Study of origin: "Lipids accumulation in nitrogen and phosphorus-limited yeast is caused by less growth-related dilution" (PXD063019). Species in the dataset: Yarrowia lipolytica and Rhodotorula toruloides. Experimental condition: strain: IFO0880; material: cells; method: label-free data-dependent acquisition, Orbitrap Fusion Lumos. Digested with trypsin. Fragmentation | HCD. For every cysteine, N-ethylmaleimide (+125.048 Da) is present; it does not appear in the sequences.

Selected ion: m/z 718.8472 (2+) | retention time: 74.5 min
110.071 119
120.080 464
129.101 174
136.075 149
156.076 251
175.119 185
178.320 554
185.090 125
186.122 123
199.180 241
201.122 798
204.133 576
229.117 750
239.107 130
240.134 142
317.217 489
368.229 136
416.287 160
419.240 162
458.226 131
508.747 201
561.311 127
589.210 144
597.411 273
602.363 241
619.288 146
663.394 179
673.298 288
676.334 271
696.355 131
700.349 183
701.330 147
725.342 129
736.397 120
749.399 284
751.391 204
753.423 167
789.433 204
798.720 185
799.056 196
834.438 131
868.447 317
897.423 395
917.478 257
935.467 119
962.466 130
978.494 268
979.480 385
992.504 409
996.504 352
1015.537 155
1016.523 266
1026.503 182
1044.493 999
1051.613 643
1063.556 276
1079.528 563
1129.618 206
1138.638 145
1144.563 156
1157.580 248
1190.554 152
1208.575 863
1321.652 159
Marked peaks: {"204.133": "y2 +GK", "317.217": "y3 +L", "416.287": "y4 +V", "602.363": "y5 +W", "749.399": "y6 +M[Oxidation]", "935.467": "y7 +W", "992.504": "y8 +G", "1079.528": "y9 +S", "1208.575": "y10 +E", "229.117": "b2 +VE", "129.101": "y1-H2O", "186.122": "y2-H2O", "1015.537": "y9-CH4SO", "1190.554": "y10-H2O", "201.122": "a2"}
Shortlist:
* VEESGWM[Oxidation]WVLGK: 0.99
Formula: C66H97N15O19S
Monoisotopic mass: 1435.6806 Da
Precursor mass error: -0.5 ppm
Measured neutral mass: 1435.680 Da